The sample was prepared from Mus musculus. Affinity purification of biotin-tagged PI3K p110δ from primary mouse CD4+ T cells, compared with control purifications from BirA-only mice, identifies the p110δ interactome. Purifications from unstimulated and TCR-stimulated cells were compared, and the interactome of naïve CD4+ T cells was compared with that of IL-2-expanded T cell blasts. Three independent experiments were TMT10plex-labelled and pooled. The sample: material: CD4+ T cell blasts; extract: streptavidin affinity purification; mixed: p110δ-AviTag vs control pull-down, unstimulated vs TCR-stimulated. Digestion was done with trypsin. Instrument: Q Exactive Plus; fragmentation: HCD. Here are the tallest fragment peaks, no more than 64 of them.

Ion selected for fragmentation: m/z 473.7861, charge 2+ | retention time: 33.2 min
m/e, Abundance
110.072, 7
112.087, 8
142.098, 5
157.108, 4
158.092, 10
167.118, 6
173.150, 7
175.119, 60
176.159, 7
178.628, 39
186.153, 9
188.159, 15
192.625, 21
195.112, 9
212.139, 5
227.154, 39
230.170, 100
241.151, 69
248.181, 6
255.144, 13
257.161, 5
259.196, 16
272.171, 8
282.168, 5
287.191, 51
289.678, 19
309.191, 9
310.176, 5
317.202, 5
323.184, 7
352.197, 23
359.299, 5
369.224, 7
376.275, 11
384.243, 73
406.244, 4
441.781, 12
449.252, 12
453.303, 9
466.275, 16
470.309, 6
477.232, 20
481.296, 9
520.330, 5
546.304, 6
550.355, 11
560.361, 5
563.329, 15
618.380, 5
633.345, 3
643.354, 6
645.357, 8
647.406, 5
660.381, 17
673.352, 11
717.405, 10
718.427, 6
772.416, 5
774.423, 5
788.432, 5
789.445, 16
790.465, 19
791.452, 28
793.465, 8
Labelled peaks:
175.119	y1
272.171	y2
369.224	y3
466.275	y4
563.329	y5
282.168	y5(2+)
660.381	y6
287.191	b1
384.243	b2
481.296	b3
157.108	y1-H2O
158.092	y1-NH3
255.144	y2-NH3
352.197	y3-NH3
449.252	y4-NH3
546.304	y5-NH3
643.354	y6-NH3
259.196	a1
453.303	a3
112.087	imm. R-NH3
230.170	intact tag
Candidate: [TMT6plex]-GPPPPPR
P(correct): 0.99
Matched intensity: 48%; Bond coverage: 6 of 6; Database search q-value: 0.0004; Observed mass: 945.558 Da; Order taken from the database: none